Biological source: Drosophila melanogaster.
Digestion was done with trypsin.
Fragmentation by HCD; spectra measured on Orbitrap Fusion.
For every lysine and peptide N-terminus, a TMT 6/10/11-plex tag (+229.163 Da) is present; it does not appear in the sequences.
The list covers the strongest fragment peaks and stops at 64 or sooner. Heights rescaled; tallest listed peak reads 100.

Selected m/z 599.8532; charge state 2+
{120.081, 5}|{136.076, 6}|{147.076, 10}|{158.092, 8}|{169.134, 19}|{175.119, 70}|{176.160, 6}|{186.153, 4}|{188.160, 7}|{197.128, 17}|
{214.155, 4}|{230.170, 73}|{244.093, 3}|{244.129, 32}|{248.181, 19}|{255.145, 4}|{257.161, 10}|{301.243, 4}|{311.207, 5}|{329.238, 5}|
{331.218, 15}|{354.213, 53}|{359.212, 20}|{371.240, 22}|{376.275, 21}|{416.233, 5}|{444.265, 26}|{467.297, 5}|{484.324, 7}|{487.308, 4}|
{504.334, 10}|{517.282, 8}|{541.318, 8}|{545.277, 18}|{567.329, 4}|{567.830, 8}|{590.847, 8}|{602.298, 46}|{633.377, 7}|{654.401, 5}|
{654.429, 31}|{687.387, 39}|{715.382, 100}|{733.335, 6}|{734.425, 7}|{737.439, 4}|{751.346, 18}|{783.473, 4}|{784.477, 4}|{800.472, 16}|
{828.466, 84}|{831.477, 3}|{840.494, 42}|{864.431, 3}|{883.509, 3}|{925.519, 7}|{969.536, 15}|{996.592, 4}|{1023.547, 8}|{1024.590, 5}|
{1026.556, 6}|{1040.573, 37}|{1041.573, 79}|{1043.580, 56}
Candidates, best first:
1. EGEGLLPVR [near certain, 99%]
Modified residues: only the fixed ones; Molecular formula: C50[13C]4H92N13[15N]O16; Monoisotopic mass: 1197.6920 Da; Precursor error: -0.2 ppm; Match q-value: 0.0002; From protein: Protein sevenless (sev, P13368); Position in protein: 2384-2392; Taxon: Drosophila melanogaster; Order not shown by the fragments: none
Annotation: y1+ = 175.119 | y3+ = 371.240 | y4+ = 484.324 | y6+ = 654.429 | y7+ = 783.473 | y8+ = 840.494 | b1+ = 359.212 | b2+ = 416.233 | b3+ = 545.277 | b4+ = 602.298 | b5+ = 715.382 | b6+ = 828.466 | b7+ = 925.519 | b8+ = 1024.590 | y1-NH3+ = 158.092 | y2-NH3+ = 257.161 | y3-NH3+ = 354.213 | y4-NH3+ = 467.297 | a1+ = 331.218 | a3+ = 517.282 | a5+ = 687.387 | a6+ = 800.472 | a8+ = 996.592 | parent-H2O++ = 590.847 | PV-CO internal = 169.134 | PV internal = 197.128 | GEG internal = 244.093 | tag ion = 230.170